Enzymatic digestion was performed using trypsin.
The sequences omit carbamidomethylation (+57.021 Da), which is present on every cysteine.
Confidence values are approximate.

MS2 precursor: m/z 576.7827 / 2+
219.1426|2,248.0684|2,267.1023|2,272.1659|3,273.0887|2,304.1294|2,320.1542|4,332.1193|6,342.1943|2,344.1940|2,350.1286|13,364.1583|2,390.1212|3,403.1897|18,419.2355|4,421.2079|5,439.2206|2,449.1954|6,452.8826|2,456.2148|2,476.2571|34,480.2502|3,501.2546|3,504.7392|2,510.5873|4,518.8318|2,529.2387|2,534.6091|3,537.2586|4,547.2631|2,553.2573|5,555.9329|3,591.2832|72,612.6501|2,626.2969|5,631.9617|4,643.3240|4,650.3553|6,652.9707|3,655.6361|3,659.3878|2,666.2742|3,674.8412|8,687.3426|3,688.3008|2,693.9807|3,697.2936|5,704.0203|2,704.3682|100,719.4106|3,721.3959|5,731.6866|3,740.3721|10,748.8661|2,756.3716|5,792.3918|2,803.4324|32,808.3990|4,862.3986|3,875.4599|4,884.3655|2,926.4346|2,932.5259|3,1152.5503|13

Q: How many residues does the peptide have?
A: Residue count: 10.

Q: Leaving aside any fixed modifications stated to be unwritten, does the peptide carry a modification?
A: No modification to report.

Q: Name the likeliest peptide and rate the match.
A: EGYVLDGFPR, probability 99%

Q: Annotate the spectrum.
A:
272.1659	y_2
320.1542	int(GYV)
332.1193	b_3-H2O
350.1286	b_3
419.2355	y_3
449.1954	b_4
476.2571	y_4
591.2832	y_5
687.3426	y_6-NH3
704.3682	y_6
803.4324	y_7
1152.5503	parent

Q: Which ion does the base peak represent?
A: At m/z 704.3682: y_6, corresponding to the last 6 residues (LDGFPR), charge 1+.